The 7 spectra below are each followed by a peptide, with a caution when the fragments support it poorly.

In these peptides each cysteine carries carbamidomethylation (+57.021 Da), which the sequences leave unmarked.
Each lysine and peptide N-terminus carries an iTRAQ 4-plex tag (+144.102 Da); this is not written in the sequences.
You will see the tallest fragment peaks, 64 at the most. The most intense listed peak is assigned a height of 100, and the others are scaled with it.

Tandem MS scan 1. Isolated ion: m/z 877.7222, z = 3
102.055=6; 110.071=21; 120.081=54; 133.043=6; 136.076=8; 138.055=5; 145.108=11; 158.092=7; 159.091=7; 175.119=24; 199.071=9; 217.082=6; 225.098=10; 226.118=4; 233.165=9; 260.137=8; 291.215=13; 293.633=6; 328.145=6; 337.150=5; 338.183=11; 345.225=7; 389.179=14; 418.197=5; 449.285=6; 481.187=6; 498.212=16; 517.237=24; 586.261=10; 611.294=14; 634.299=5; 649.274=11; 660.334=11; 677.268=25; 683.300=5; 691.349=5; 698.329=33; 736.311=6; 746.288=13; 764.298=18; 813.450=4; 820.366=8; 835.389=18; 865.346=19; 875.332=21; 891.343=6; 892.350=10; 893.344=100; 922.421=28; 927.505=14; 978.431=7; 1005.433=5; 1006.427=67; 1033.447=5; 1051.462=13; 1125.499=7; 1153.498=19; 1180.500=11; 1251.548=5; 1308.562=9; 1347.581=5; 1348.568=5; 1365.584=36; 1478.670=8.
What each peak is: 102.055 [imm E]; 110.071 [imm H]; 120.081 [imm F]; 133.043 [imm C(cam)]; 136.076 [imm Y]; 145.108 [tag ion]; 158.092 [y_1-NH3]; 175.119 [y_1]; 199.071 [internal SE-H2O]; 217.082 [internal SE]; 225.098 [internal SH]; 260.137 [b_1]; 338.183 [y_2]; 389.179 [b_2]; 418.197 [y_6^2+]; 481.187 [y_3-NH3]; 498.212 [y_3]; 517.237 [b_3]; 611.294 [y_4]; 649.274 [a_4]; 677.268 [b_4]; 683.300 [y_12^2+]; 698.329 [y_5]; 746.288 [b_5-H2O]; 764.298 [b_5]; 835.389 [y_6]; 865.346 [a_6]; 875.332 [b_6-H2O]; 893.344 [b_6]; 922.421 [y_7]; 978.431 [a_7]; 1006.427 [b_7]; 1033.447 [y_8-H2O]; 1051.462 [y_8]; 1125.499 [a_8]; 1153.498 [b_8]; 1180.500 [y_9]; 1251.548 [y_10]; 1308.562 [y_11]; 1347.581 [y_12-H2O]; 1348.568 [y_12-NH3]; 1365.584 [y_12]; 1478.670 [y_13]
Leading candidate: N[+0.9840]EQCSELFIGGAEESHSLCYR
Confidence: 99%
Error: -1.9 ppm

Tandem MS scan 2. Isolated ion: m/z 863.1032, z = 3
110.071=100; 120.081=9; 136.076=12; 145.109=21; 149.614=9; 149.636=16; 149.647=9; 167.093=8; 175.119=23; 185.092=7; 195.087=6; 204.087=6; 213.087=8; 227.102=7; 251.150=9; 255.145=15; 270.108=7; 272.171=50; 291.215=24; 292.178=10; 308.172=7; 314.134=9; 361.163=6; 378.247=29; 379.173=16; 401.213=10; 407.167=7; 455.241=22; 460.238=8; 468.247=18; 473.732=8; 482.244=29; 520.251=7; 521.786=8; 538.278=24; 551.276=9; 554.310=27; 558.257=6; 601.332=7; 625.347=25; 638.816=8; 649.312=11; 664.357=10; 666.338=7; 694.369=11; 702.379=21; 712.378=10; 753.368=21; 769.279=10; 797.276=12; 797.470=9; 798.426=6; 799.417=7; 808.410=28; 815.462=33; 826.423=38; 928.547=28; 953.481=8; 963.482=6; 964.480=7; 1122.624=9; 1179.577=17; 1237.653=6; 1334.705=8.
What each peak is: 110.071 [imm H]; 120.081 [imm F]; 136.076 [imm Y]; 145.109 [tag ion]; 227.102 [internal PE]; 251.150 [internal HL]; 291.215 [y_1]; 292.178 [b_1]; 314.134 [internal PES]; 378.247 [y_2]; 455.241 [b_2]; 473.732 [b_7-NH3^2+]; 482.244 [b_7^2+]; 538.278 [y_3]; 554.310 [b_3]; 625.347 [b_4]; 638.816 [b_10-H2O^2+]; 649.312 [y_4-NH3]; 666.338 [y_4]; 694.369 [b_5-H2O]; 712.378 [b_5]; 753.368 [y_5]; 798.426 [a_6]; 808.410 [b_6-H2O]; 826.423 [b_6]; 953.481 [y_7]; 963.482 [b_7]; 964.480 [b_7 isotope]; 1179.577 [y_9]
Leading candidate: FYVASNHLMSLPESLSQCSK at M+1
Confidence: 99%

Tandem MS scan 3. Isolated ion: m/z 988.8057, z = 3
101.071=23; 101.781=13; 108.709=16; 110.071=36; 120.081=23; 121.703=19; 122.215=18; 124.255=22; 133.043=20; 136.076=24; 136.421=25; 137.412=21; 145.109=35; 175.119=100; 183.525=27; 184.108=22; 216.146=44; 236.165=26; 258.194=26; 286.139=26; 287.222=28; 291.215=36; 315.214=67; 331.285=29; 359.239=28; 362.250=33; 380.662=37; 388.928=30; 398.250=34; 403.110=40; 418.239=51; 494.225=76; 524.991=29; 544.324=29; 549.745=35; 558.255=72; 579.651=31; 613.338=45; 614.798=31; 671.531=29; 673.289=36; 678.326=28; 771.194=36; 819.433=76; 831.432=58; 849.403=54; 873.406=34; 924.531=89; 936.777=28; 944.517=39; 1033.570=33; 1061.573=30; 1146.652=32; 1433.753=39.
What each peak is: 101.071 [imm Q]; 110.071 [imm H]; 133.043 [imm C(cam)]; 145.109 [tag ion]; 175.119 [y_1]; 286.139 [internal GEV]; 380.662 [b_6^2+]; 418.239 [y_4]; 494.225 [b_8^2+]; 549.745 [b_9-NH3^2+]; 558.255 [b_9^2+]; 614.798 [b_10^2+]; 673.289 [b_5]; 849.403 [y_9]; 873.406 [b_7]; 1061.573 [y_11]
Leading candidate: SCHSGSINQIMLDEGEVITAGSDGSVR at M+1
Confidence: 90%

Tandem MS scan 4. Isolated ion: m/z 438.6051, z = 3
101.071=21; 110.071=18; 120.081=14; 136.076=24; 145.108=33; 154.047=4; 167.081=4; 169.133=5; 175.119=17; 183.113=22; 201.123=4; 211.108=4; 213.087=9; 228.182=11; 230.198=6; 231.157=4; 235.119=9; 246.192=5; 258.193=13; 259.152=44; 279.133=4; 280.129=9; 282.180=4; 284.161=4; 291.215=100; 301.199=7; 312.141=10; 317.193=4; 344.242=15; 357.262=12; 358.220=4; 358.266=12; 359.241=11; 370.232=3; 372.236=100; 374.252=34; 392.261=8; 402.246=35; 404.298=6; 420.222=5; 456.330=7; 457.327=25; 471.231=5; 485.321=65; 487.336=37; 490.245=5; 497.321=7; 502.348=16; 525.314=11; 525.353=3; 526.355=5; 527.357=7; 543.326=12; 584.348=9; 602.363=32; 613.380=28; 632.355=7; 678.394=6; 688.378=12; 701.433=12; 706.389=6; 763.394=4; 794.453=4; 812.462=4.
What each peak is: 101.071 [imm Q]; 145.108 [tag ion]; 231.157 [a_1]; 259.152 [b_1]; 291.215 [y_1]; 344.242 [a_2]; 372.236 [b_2]; 374.252 [y_2]; 457.327 [a_3]; 485.321 [b_3]; 487.336 [y_3]; 584.348 [y_4-H2O]; 602.363 [y_4]; 613.380 [b_4]; 701.433 [y_5]; 812.462 [y_6-NH3]
Leading candidate: NLLQVDLT[-18.0106]K
Confidence: 85%
Error: -1.8 ppm

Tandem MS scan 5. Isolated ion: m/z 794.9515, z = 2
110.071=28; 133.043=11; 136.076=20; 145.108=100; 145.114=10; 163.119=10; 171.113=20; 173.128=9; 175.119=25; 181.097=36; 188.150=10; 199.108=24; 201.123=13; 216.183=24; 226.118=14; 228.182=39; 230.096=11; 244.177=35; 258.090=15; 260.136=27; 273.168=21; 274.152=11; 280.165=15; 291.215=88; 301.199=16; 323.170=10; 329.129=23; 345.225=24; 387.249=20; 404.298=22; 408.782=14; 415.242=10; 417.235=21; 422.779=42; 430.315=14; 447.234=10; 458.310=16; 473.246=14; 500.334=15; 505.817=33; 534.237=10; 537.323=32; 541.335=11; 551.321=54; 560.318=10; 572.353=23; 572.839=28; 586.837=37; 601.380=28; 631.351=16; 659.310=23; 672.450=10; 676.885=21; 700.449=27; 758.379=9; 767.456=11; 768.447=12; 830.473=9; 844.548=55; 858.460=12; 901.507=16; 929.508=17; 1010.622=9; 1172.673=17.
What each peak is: 145.108 [tag ion]; 260.136 [b_1]; 291.215 [y_1]; 404.298 [y_2]; 473.246 [b_4]; 586.837 [y_10^2+]; 659.310 [b_6]; 758.379 [b_7]; 1172.673 [y_10]
Leading candidate: DVGGEGVQQGLLK at M+1
Confidence: 99%

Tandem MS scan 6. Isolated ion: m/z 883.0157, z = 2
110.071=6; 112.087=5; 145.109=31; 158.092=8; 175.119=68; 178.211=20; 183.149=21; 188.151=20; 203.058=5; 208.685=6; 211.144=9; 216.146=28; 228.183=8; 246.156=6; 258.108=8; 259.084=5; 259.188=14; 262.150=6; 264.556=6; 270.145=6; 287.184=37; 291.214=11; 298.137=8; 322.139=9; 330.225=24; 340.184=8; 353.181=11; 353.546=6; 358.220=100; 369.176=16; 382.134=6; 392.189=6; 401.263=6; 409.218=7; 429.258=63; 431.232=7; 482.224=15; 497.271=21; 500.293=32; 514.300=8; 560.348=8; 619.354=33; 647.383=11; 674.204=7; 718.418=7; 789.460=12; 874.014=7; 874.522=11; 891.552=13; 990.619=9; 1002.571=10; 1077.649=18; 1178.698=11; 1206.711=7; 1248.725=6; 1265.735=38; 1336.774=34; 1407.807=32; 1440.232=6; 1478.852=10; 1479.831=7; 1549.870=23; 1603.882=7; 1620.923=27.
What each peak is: 112.087 [imm R-NH3]; 145.109 [tag ion]; 158.092 [y_1-NH3]; 175.119 [y_1]; 183.149 [internal PI-CO]; 188.151 [a_1]; 211.144 [internal PI]; 216.146 [b_1]; 259.188 [a_2]; 262.150 [y_2]; 287.184 [b_2]; 330.225 [a_3]; 358.220 [b_3]; 392.189 [y_3-NH3]; 401.263 [a_4]; 409.218 [y_3]; 429.258 [b_4]; 500.293 [b_5]; 560.348 [internal TSVK]; 619.354 [y_5]; 874.014 [parent-H2O^2+]; 874.522 [y_6-NH3]; 891.552 [y_6]; 990.619 [y_7]; 1077.649 [y_8]; 1178.698 [y_9]; 1265.735 [y_10]; 1336.774 [y_11]; 1407.807 [y_12]; 1478.852 [y_13]; 1549.870 [y_14]
Leading candidate: AAAAASTSVKPIFSR
Confidence: 99%
Error: +1.8 ppm
Peptide ends: one end was not made by the enzyme

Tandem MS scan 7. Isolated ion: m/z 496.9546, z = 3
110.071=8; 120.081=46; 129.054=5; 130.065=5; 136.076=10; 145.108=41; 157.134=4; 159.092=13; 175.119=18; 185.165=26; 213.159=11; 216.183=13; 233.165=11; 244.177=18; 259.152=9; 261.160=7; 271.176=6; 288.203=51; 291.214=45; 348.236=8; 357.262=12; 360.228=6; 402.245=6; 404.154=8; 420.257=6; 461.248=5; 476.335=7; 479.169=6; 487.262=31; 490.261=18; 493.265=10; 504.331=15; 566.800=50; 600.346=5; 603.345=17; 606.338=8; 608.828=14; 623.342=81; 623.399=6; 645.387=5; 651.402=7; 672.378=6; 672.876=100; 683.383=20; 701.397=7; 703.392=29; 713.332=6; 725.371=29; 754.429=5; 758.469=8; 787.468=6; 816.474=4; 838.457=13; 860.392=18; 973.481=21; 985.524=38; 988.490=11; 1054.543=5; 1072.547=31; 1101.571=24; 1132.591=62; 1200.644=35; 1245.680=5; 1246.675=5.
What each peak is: none
Leading candidate: no reliable match

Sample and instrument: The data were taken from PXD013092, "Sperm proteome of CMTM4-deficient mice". The sample material stems from Mus musculus. The peptides result from digestion with trypsin. Acquisition instrument: Q Exactive.